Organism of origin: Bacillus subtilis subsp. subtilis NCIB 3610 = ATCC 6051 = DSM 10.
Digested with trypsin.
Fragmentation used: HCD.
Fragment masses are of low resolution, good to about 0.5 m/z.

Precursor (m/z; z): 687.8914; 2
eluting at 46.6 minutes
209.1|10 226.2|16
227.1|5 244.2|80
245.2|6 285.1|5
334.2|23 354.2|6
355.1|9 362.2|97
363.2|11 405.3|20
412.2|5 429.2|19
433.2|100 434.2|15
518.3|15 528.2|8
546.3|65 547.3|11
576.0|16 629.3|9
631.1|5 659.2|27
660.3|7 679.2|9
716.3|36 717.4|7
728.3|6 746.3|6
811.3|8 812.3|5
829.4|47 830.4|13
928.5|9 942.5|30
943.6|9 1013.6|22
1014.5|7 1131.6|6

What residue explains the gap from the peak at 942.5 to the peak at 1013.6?
Observed 71.1, residue mass 71.0, matched to alanine (A).

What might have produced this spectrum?
* (-17.03)-QLHALLSTVGQPK [secure, 99%]

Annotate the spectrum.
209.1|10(unassigned) 226.2|16(y2-H2O+)
227.1|5(unassigned) 244.2|80(y2+)
245.2|6(unassigned) 285.1|5(unassigned)
334.2|23(a3+) 354.2|6(y3-H2O+)
355.1|9(y3-NH3+) 362.2|97(b3+)
363.2|11(b3+ 13C) 405.3|20(a4+)
412.2|5(y4-NH3+) 429.2|19(y4+)
433.2|100(b4+) 434.2|15(b4+ 13C)
518.3|15(a5+) 528.2|8(unassigned)
546.3|65(b5+) 547.3|11(b5+ 13C)
576.0|16(y11++) 629.3|9(y6+)
631.1|5(unassigned) 659.2|27(b6+)
660.3|7(b6+ 13C) 679.2|9(prec-H2O++)
716.3|36(y7+) 717.4|7(y7+ 13C)
728.3|6(b7-H2O+) 746.3|6(b7+)
811.3|8(unassigned) 812.3|5(unassigned)
829.4|47(y8+) 830.4|13(unassigned)
928.5|9(b9-H2O+) 942.5|30(y9+)
943.6|9(y9+ 13C) 1013.6|22(y10+)
1014.5|7(y10+ 13C) 1131.6|6(b11+)

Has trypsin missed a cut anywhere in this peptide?
None present.

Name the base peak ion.
m/z 433.2 is labelled b4+, which refers to the first 4 residues (QLHA), charge 1+.